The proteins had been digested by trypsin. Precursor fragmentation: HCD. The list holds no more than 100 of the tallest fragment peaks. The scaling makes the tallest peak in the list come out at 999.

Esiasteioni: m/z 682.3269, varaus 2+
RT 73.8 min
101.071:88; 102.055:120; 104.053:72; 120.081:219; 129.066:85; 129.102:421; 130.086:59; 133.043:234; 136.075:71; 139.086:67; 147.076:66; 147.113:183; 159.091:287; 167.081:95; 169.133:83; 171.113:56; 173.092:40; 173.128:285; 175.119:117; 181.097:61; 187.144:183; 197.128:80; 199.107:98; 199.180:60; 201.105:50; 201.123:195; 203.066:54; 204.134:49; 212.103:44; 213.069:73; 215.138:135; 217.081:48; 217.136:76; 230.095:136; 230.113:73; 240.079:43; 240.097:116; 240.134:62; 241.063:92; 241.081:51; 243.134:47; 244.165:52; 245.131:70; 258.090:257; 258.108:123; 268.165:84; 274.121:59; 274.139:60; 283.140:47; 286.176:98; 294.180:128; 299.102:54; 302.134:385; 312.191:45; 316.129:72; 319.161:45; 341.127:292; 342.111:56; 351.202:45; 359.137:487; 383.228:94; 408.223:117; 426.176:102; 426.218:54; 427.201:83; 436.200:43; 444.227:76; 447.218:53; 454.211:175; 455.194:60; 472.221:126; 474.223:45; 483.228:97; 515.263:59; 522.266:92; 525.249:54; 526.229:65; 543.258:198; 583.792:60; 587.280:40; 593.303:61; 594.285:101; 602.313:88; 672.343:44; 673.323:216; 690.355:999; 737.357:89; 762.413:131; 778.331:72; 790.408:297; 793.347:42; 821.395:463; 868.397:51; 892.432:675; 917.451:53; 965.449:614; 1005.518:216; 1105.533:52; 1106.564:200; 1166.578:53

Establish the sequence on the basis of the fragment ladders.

Neutral mass 1362.639 Da (precursor m/z 682.3269, 2+).

Here is the y series, read from the C-terminus and starting from water plus a proton (19.018):
y1 147.113: +128.095 = K
y2 294.180: +147.067 = F
y3 351.202: +57.022 = G
y4 408.223: +57.021 = G
y5 522.266: +114.043 = N
y6 593.303: +71.037 = A
y7 690.355: +97.052 = P
y8 821.395: +131.040 = M
y9 892.432: +71.037 = A
y10 1005.518: +113.086 = L/I
y11 1106.564: +101.046 = T
Spacing between the final y ion and MH+: 257.08 = a gap that fits C(+57.02) + P, or E + Q (order open)

For the b series, read from the N-terminus and start from a proton (1.007):
b2 258.090: +257.083 = a gap that fits C(+57.02) + P, or E + Q (order open)
b3 359.137: +101.047 = T
b4 472.221: +113.084 = L/I
b5 543.258: +71.037 = A

These singly charged ions give only part of the sequence: <gap 257.083>TLAMPANGGFK. Any L could be I.

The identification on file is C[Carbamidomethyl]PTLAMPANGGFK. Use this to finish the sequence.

257.083: C[Carbamidomethyl]P, 257.083 by calculation
Whole peptide: calculated 1362.642 Da, measured 1362.639.

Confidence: confident, 99%
Peak annotations:
m/z 104.053: imm M
m/z 120.081: imm F
m/z 129.102: y1-H2O
m/z 130.086: y1-NH3
m/z 133.043: a1
m/z 147.113: y1
m/z 171.113: int PT-CO
m/z 181.097: int PT-H2O
m/z 187.144: int TL-CO
m/z 197.128: int TL-H2O
m/z 199.107: int PT
m/z 215.138: int TL
m/z 230.095: a2
m/z 240.079: b2-H2O
m/z 258.090: b2
m/z 268.165: int TLA-H2O
m/z 283.140: int PAN
m/z 286.176: int TLA
m/z 294.180: y2
m/z 312.191: int PTL
m/z 341.127: b3-H2O
m/z 351.202: y3
m/z 359.137: b3
m/z 383.228: int PTLA
m/z 408.223: y4
m/z 444.227: a4
m/z 454.211: b4-H2O
m/z 472.221: b4
m/z 515.263: a5
m/z 522.266: y5
m/z 525.249: b5-H2O
m/z 543.258: b5
m/z 593.303: y6
m/z 602.313: y12²⁺
m/z 673.323: parent-H2O²⁺
m/z 690.355: y7
m/z 821.395: y8
m/z 892.432: y9
m/z 1005.518: y10
m/z 1106.564: y11